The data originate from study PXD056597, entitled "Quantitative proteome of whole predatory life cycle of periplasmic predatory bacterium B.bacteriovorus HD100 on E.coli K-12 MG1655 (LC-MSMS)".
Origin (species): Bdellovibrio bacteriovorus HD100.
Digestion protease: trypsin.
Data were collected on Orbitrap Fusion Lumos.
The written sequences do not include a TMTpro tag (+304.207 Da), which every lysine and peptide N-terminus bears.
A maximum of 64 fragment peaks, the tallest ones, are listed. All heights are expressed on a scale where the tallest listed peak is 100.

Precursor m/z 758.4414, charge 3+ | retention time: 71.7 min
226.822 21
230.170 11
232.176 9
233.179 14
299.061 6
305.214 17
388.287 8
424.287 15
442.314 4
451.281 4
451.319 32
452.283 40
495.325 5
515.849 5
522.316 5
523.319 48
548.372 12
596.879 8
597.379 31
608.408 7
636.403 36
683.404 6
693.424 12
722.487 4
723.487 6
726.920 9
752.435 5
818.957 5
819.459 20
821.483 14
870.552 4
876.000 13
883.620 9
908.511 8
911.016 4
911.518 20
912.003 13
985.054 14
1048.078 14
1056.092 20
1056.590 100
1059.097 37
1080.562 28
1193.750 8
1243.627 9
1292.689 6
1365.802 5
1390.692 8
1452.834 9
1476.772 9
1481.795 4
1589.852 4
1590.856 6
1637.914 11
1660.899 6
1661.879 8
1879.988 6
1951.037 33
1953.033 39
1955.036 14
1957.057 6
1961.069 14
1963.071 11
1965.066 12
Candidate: FAIGQSGDYFKK, 99%
Calculated mass: 2272.3037 Da | Error: -0.6 ppm | Bond coverage: 10 of 11 | From protein: Uncharacterized protein (Bd2587, Q6MK27) | Taxon: Bdellovibrio bacteriovorus | Precursor neutral mass: 2272.302 Da
Marked peaks: 523.32: b(2); 452.28: b(1); 636.40: b(3); 451.32: y(1); 597.38: y(4)²⁺; 1080.56: b(8); 819.46: y(9)²⁺; 911.52: y(11)²⁺; 305.21: tag ion; 424.29: a(1); 821.48: b(5); 876.00: y(10)²⁺; 912.00: b(11)²⁺; 693.42: b(4); 1637.91: y(9); 726.92: y(7)²⁺; 883.62: y(2); 1452.83: y(7); 1243.63: b(9); 1390.69: b(10); 1193.75: y(4); 908.51: b(6); 608.41: a(3); 683.40: y(6)²⁺; 1365.80: y(6); 752.44: precursor-H2O³⁺; 515.85: y(3)²⁺; 495.33: a(2); 442.31: y(2)²⁺